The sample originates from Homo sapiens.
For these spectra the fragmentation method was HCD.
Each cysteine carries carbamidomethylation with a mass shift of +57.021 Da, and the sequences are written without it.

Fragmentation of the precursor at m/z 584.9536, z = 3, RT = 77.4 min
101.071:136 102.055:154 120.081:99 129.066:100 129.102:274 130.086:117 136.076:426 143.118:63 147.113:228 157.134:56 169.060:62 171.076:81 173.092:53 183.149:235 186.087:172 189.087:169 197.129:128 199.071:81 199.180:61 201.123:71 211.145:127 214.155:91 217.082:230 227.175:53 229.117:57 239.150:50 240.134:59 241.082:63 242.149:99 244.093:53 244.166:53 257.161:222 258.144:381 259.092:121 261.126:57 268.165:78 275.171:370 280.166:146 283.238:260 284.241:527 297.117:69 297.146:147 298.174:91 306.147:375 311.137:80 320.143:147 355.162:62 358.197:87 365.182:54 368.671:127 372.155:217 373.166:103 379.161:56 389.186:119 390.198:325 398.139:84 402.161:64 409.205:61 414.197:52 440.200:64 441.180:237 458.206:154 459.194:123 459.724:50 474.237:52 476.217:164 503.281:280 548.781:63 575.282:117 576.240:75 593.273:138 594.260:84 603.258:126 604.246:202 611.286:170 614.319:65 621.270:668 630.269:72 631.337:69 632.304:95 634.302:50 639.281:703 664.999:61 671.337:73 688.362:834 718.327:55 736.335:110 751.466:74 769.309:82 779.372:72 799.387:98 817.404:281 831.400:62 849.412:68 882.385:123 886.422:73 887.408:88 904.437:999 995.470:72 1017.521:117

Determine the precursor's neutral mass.
1751.839 Da, calculated as (m/z − 1.00728) × 3.

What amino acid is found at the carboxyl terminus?
Lysine, written K.

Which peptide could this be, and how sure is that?
- QLM[+15.9949]SYPLSEGQLDQK [99%]

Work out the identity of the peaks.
{"101.07": "a1", "102.06": "imm(E)", "129.10": "y1-18", "130.09": "y1-17", "136.08": "imm(Y)", "147.11": "y1", "183.15": "int PL-28", "186.09": "int GQ", "189.09": "int SE-28", "199.07": "int SE-18", "201.12": "int LS", "211.15": "int PL", "214.16": "a2", "217.08": "int SE", "229.12": "int LD", "242.15": "b2", "244.09": "int DQ", "257.16": "y2-18", "258.14": "y2-17", "261.13": "int LM[+15.9949]", "275.17": "y2", "280.17": "int PLS-18", "298.17": "int PLS", "372.16": "b3-17", "389.19": "b3", "390.20": "y3", "398.14": "int M[+15.9949]SY", "402.16": "int SEGQ", "409.21": "y7^2", "414.20": "int GQLD", "458.21": "b4-18", "459.19": "b4-17", "476.22": "b4", "503.28": "y4", "548.78": "y10-18^2", "575.28": "b5-64", "611.29": "a5", "614.32": "y5-17", "621.27": "b5-18", "631.34": "y5", "639.28": "b5", "671.34": "y6-17", "688.36": "y6", "718.33": "b6-18", "736.34": "b6", "799.39": "y7-18", "817.40": "y7", "831.40": "b7-18", "849.41": "b7", "886.42": "y8-18", "887.41": "y8-17", "904.44": "y8", "1017.52": "y9"}

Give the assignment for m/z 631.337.
m/z 631.337 is y5: the last 5 residues (QLDQK), charge 1+.

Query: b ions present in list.
b2, b3, b4, b5, b6 and b7.

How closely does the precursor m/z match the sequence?
Using the theoretical m/z of 584.9539, one obtains an error of -0.6 ppm.

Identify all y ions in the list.
y1, y2, y3, y4, y5, y6, y7, y8 and y9.